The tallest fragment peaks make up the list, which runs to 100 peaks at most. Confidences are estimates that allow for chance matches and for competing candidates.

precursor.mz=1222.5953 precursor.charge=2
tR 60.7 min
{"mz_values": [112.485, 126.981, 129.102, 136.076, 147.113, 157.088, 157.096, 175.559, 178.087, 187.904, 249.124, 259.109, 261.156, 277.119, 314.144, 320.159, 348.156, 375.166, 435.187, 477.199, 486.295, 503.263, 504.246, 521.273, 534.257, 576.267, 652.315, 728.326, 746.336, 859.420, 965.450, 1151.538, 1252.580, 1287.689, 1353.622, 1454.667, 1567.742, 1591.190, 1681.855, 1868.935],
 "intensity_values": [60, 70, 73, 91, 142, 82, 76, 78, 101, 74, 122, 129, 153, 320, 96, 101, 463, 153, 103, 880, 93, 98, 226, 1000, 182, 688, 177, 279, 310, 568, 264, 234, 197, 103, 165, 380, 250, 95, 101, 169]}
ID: (ac)-YAAEVSTLLTTTWGQQMPYNK
Match confidence: high, 90%
Elemental formula: C110H166N26O35S; Error: +1.3 ppm; Explained intensity: 84%; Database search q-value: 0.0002; Precursor neutral mass: 2443.176 Da
Identified fragments: 129.102 is y1-H2O; 136.076 is imm. Y; 147.113 is y1; 178.087 is a1; 249.124 is a2; 259.109 is b2-H2O; 261.156 is y2; 277.119 is b2; 314.144 is internal GQQ; 320.159 is a3; 348.156 is b3; 375.166 is internal PYN; 477.199 is b4; 503.263 is y4-H2O; 504.246 is y4-NH3; 521.273 is y4; 576.267 is b5; 652.315 is y5; 746.336 is b7-H2O; 859.420 is b8-H2O; 965.450 is y8; 1151.538 is y9; 1252.580 is y10; 1353.622 is y11; 1454.667 is y12; 1567.742 is y13; 1868.935 is y16

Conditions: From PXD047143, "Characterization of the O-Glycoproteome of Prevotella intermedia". Sample from Prevotella intermedia ATCC 25611 = DSM 20706. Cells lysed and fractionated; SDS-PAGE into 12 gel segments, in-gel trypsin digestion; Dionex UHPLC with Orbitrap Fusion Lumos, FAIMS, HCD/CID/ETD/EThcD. Conditions of this sample: strain: ATCC 25611. The sample was digested using trypsin. For these measurements the instrument was Orbitrap Fusion Lumos.